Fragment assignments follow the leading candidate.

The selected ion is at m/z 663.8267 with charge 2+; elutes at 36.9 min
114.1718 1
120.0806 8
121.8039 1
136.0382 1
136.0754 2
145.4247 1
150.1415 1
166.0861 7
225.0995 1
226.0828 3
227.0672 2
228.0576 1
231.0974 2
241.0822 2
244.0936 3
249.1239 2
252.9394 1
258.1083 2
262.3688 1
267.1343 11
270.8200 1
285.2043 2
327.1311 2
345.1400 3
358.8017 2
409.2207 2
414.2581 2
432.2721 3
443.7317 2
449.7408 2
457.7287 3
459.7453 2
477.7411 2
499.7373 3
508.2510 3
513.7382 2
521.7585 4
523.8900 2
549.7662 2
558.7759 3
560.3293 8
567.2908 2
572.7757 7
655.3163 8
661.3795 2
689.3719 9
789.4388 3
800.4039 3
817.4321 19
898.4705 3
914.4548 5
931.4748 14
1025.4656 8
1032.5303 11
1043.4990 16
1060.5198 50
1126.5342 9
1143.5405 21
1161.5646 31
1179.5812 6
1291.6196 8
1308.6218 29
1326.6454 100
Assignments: parent at 1326.6454, b8 at 1060.5198, b9 at 1161.5646, b6 at 817.4321, b8-NH3 at 1043.4990, b7 at 931.4748, y2 at 267.1343, b5 at 689.3719, imm F at 120.0806, parent-NH3²⁺ at 655.3163, b4 at 560.3293, y1 at 166.0861, b9-NH3²⁺ at 572.7757, b7-NH3 at 914.4548, b8-H2O²⁺ at 521.7585, b7-NH3²⁺ at 457.7287, NE internal at 244.0936, NET internal at 345.1400, b3 at 432.2721, a6 at 789.4388, NE-H2O internal at 226.0828, b6-NH3 at 800.4039, a5 at 661.3795, b2 at 285.2043, b6²⁺ at 409.2207, b3-H2O at 414.2581, NET-H2O internal at 327.1311, y2-H2O at 249.1239, QE internal at 258.1083, ET internal at 231.0974
Likeliest peptide: RKFQEQNETF [very high]
PTMs: none; Elemental formula: C58H87N17O19; Calculated mass: 1325.6364 Da; Share of listed intensity explained: 71%; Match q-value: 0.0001; Order not fixed by the main ion series: R1-K2

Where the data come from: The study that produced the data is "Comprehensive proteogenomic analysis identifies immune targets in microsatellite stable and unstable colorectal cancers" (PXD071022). The sample was obtained from Homo sapiens. Conditions of this sample: material: primary tumor tissue (colon); clinical group: colorectal adenocarcinoma; extract: HLA class I peptides (W6/32 immunoprecipitation). The spectra come from peptides that were not subjected to protease digestion. Mass spectrometer: Orbitrap Ascend.